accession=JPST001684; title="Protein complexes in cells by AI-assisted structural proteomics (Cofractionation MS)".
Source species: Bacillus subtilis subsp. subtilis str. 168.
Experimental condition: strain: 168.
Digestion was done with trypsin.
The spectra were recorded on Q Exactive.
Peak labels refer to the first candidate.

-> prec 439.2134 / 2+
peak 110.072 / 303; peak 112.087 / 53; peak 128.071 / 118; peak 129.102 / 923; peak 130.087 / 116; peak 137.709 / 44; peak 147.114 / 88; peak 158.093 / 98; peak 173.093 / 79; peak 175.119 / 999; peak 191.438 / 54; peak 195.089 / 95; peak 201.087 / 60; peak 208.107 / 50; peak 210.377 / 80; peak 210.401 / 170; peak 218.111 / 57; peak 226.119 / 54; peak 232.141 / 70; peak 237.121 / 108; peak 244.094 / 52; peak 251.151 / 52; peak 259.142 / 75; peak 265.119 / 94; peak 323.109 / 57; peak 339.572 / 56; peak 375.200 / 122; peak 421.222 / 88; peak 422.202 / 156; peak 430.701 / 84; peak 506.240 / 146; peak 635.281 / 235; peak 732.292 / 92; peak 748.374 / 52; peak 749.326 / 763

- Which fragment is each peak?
  112.087 = R-NH3 immonium, 158.093 = y1-NH3, 173.093 = internal-AE-CO, 175.119 = y1, 201.087 = internal-AE, 226.119 = b2-NH3, 244.094 = internal-NE, 375.200 = y3, 430.701 = parent-NH3++, 506.240 = y4, 635.281 = y5, 749.326 = y6

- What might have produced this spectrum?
  KNEMAER [99%]

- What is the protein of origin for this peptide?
  Putative formate dehydrogenase YrhE (yrhE, Q795Y4), residues 462 to 468.

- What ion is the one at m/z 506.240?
  The ion at m/z 506.240 is y4, corresponding to the last 4 residues (MAER), charge 1+.

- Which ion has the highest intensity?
  m/z 175.119 corresponds to y1, i.e. the last residue (R), charge 1+.

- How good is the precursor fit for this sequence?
  Compared with the calculated m/z (439.2135), the error amounts to -0.1 ppm.